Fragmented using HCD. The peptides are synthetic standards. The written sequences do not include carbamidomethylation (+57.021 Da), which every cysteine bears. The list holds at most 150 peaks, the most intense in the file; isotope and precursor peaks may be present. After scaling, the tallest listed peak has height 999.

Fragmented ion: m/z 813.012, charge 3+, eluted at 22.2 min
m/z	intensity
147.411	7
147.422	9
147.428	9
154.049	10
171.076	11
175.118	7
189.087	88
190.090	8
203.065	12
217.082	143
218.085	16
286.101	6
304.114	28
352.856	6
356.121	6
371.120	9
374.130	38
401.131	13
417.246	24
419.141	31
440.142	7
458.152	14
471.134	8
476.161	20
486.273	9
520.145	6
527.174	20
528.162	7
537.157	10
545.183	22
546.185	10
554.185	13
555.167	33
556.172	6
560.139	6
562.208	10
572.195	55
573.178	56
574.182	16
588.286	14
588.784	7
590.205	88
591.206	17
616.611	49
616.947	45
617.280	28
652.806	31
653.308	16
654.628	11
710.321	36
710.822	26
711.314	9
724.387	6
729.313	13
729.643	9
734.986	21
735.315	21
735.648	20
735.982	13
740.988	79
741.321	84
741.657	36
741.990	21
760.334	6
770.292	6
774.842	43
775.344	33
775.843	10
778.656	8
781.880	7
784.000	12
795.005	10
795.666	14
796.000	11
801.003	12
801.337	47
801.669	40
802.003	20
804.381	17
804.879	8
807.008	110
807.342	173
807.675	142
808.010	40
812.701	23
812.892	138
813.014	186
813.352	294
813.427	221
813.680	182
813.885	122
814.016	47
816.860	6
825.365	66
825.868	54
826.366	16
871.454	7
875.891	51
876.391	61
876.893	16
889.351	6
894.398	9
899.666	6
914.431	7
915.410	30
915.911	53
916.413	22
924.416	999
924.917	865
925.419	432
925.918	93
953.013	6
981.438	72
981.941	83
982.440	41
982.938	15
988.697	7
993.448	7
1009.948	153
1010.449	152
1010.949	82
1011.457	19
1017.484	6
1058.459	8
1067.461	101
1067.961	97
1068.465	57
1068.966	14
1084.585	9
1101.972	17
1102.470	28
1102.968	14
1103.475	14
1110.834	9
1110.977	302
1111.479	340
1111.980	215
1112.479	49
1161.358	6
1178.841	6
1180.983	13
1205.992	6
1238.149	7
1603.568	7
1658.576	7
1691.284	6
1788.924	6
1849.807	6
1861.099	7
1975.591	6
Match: SESDGNPTTEDESSRSPEDLER, very high, 99%
Modifications: none
Formula: C94H149N29O47
Calculated monoisotopic mass: 2436.0161 Da
Bonds covered: 14 of 21
Measured neutral mass: 2436.014 Da
Identified fragments: 175.118 [y(1)], 417.246 [y(3)], 588.286 [y(10)++], 652.806 [y(11)++], 710.321 [y(12)++], 774.842 [y(13)++], 825.365 [y(14)++], 875.891 [y(15)++], 924.416 [y(16)++], 981.438 [y(17)++], 1009.948 [y(18)++], 1067.461 [y(19)++], 1110.977 [y(20)++], 740.988 [y(20)+++], 784.000 [y(21)+++], 217.082 [b(2)], 304.114 [b(3)], 419.141 [b(4)], 476.161 [b(5)], 590.205 [b(6)], 889.351 [b(9)], 816.860 [y(14)-NH3++], 915.410 [y(16)-H2O++], 915.911 [y(16)-NH3++], 1058.459 [y(19)-H2O++], 1101.972 [y(20)-H2O++], 1102.470 [y(20)-NH3++], 286.101 [b(3)-H2O], 401.131 [b(4)-H2O], 458.152 [b(5)-H2O], 572.195 [b(6)-H2O], 573.178 [b(6)-NH3], 770.292 [b(8)-H2O], 189.087 [a(2)], 562.208 [a(6)], 807.008 [parent-H2O+++], 813.014 [parent+++], 203.065 [internal SD], 374.130 [internal SDGN], 190.090 [a(2) isotope], 218.085 [b(2) isotope], 574.182 [b(6)-NH3 isotope], 588.784 [y(10)++ isotope], 591.206 [b(6) isotope], 653.308 [y(11)++ isotope], 710.822 [y(12)++ isotope], 741.321 [y(20)+++ isotope], 741.657 [y(20)+++ 2nd isotope], 741.990 [y(20)+++ 3rd isotope], 775.344 [y(13)++ isotope], 775.843 [y(13)++ 2nd isotope], 807.342 [parent-H2O+++ isotope], 807.675 [parent-H2O+++ 2nd isotope], 808.010 [parent-H2O+++ 3rd isotope], 813.352 [parent+++ isotope], 813.680 [parent+++ 2nd isotope], 814.016 [parent+++ 3rd isotope], 825.868 [y(14)++ isotope], 826.366 [y(14)++ 2nd isotope], 876.391 [y(15)++ isotope], 876.893 [y(15)++ 2nd isotope], 916.413 [y(16)-NH3++ isotope], 924.917 [y(16)++ isotope], 925.419 [y(16)++ 2nd isotope], 925.918 [y(16)++ 3rd isotope], 981.941 [y(17)++ isotope], 982.440 [y(17)++ 2nd isotope], 982.938 [y(17)++ 3rd isotope], 1010.449 [y(18)++ isotope], 1010.949 [y(18)++ 2nd isotope], 1011.457 [y(18)++ 3rd isotope], 1067.961 [y(19)++ isotope], 1068.465 [y(19)++ 2nd isotope], 1068.966 [y(19)++ 3rd isotope], 1102.968 [y(20)-NH3++ isotope], 1103.475 [y(20)-NH3++ 2nd isotope], 1111.479 [y(20)++ isotope], 1111.980 [y(20)++ 2nd isotope], 1112.479 [y(20)++ 3rd isotope]